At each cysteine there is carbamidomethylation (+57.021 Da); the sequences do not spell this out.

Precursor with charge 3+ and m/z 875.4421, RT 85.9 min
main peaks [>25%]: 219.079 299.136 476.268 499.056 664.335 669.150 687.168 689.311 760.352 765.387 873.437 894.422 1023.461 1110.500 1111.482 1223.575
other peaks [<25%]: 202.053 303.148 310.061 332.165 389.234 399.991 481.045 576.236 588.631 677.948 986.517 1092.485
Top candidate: AM[Oxidation]LEDIAILTGGTVISEETGMSLEK
Confidence: very strong
Modified residues: oxidation on M2
Formula: C111H190N26O42S2
Precursor error: +2.8 ppm
Share of listed intensity explained: 69%
Bonds covered: 15 of 24
Protein: Chaperonin GroEL (groL, A0A2T5CXS4)
Taxon: Alcaligenes xylosoxydans
Fragment annotation:
1110.500: y10
1223.575: y11
873.437: b8
476.268: y4
760.352: b7
219.079: b2
894.422: y8
765.387: y7
664.335: y6
1023.461: y9
689.311: b6
986.517: b9
576.236: b5
332.165: b3
1092.485: y10-H2O
389.234: y3

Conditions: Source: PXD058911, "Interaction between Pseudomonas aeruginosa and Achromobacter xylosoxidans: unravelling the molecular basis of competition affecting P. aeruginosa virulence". The study covers Pseudomonas aeruginosa and Achromobacter xylosoxidans. Proteins were run briefly into SDS-PAGE, excised as a single band, trypsin-digested, and the peptides analysed label-free by LC-MS/MS on a Q Exactive HF. For digestion, trypsin was used. Instrument: Q Exactive HF.